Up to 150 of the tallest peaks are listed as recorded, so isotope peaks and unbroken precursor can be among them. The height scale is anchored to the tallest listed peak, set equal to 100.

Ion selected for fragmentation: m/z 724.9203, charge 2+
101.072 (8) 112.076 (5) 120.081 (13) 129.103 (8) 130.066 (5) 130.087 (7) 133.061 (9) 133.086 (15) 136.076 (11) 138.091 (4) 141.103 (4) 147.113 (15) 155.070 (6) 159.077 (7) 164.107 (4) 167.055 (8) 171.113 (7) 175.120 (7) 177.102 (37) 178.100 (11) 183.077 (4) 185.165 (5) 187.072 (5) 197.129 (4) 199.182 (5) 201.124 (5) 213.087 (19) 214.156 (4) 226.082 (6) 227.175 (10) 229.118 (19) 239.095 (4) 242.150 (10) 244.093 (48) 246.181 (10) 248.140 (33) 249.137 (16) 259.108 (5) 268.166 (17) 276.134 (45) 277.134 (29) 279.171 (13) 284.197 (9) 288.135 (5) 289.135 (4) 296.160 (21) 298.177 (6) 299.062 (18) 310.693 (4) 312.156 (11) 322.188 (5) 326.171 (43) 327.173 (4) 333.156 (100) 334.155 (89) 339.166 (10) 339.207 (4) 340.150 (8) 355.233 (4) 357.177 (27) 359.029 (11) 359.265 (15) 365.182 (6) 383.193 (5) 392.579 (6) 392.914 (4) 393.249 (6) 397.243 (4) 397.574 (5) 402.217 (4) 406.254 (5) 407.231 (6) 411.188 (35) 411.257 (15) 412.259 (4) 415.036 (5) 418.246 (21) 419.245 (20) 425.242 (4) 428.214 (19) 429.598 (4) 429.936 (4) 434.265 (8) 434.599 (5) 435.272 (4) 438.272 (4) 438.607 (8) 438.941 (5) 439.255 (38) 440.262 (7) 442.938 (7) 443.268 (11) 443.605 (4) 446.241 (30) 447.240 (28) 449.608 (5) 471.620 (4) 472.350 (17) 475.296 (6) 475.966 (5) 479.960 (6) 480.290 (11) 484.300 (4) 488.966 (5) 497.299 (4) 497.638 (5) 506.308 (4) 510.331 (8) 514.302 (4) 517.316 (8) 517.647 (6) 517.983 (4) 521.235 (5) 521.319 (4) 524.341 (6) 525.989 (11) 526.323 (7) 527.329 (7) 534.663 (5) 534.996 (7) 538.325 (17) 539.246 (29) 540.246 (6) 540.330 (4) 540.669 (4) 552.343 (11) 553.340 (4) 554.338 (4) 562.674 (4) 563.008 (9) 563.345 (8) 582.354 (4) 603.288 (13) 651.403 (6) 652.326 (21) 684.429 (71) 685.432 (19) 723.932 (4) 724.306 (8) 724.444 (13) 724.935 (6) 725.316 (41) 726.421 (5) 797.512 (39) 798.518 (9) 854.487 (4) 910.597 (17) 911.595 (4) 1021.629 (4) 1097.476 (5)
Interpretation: [-17.0265]-QAIDQLLPDILVK
Chance of being right: 0.99
PTMs: cyclisation to pyroglutamate on the N-terminus | Elemental formula: C67H113N15O20 | Intensity explained: 30% | Protein match: Bifunctional protein HldE (hldE, A0A291IDW9) | Neutral mass: 1447.826 Da
Assignments: 101.072 is immonium Q, 129.103 is y1-H2O, 130.087 is y1-NH3, 147.113 is y1, 183.077 is b2, 246.181 is y2, 268.166 is a3, 296.160 is b3, 326.171 is int(LPD), 327.173 is int(LPD) M+1, 355.233 is int(QLL), 357.177 is int(IDQ), 359.265 is y3, 383.193 is a4, 411.188 is b4, 428.214 is int(AIDQ), 439.255 is int(LLPD), 440.262 is int(LLPD) M+1, 472.350 is y4, 521.235 is b5-H2O, 538.325 is int(PDILV), 539.246 is b5, 540.246 is b5 M+1, 652.326 is b6, 684.429 is y6, 685.432 is y6 M+1, 797.512 is y7, 798.518 is y7 M+1, 910.597 is y8, 911.595 is y8 M+1, 1021.629 is y9-NH3

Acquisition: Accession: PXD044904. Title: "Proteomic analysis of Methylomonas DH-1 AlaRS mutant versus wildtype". Taxon: Methylomonas sp. The sample: strain: DH-1; material: cells; medium: nitrate mineral salts medium with 20% methane. The peptides come from proteins digested with trypsin. The instrument was Q Exactive Plus, and the fragmentation method was HCD.